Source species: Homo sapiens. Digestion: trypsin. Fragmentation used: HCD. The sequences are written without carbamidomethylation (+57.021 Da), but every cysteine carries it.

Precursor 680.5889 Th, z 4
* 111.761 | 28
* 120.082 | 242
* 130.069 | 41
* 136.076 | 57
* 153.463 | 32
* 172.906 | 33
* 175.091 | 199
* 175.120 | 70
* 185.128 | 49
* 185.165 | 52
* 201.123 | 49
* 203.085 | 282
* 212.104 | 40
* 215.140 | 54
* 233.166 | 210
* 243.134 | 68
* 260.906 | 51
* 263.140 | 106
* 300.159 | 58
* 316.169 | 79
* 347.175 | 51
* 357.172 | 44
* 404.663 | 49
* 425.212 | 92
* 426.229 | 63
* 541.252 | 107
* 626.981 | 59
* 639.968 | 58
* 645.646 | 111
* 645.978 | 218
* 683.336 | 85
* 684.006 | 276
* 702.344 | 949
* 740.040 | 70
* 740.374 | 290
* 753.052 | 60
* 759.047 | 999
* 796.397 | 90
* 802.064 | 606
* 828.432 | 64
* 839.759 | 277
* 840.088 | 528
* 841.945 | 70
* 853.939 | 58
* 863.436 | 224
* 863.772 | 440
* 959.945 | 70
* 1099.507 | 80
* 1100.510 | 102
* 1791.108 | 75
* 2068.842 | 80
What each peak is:
y21+++	759.047
y19+++	702.344
y22+++	802.064
y23+++ isotope	840.088
y24+++ isotope	863.772
b2	203.085
y23+++	839.759
imm(F)	120.082
y24+++	863.436
y17+++ isotope	645.978
a2	175.091
y17+++	645.646
y3	425.212
y18+++	683.336
b3	316.169
y20+++	740.040
y1	175.120
internal LE	243.134
internal LEG	300.159
imm(Y)	136.076
internal LE-CO	215.140
internal AL	185.128
Candidate: MALEGIGIGSGQLGFSRRYGEDYSR (0.90)
Mass error: +3.0 ppm
Bond coverage: 10 of 24
Protein match: Epsin-3 (EPN3, Q9H201)
Taxon: Homo sapiens
Observed mass: 2718.326 Da
Order taken from the database: G9-D22, Y23-S24